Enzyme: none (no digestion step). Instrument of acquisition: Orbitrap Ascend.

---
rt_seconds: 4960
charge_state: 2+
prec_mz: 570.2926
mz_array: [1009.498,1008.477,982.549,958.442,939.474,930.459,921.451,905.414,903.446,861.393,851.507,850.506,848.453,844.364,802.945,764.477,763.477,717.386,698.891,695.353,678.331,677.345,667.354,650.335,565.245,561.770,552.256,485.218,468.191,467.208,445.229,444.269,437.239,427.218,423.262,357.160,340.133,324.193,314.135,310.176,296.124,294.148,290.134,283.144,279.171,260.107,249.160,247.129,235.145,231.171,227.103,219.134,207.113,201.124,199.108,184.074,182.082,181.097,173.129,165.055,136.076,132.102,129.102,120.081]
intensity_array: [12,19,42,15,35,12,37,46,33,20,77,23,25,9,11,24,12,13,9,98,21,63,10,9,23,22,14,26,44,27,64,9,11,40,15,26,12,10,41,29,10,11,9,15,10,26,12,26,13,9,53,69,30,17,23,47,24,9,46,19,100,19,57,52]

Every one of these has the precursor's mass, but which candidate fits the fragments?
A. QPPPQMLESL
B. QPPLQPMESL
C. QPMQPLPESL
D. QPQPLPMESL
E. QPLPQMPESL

C.

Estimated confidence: 99%
Explained peaks: y1 132.10 | y2-H2O 201.12 | y2 219.13 | int PES-H2O 296.12 | int PES 314.14 | b3-NH3 340.13 | b3 357.16 | y4-H2O 427.22 | int PLPE 437.24 | y4 445.23 | b4-H2O 467.21 | b4-NH3 468.19 | b4 485.22 | b5-NH3 565.25 | b6-H2O 677.35 | b6-NH3 678.33 | b6 695.35 | b8-H2O 903.45 | b8 921.45 | b9 1008.48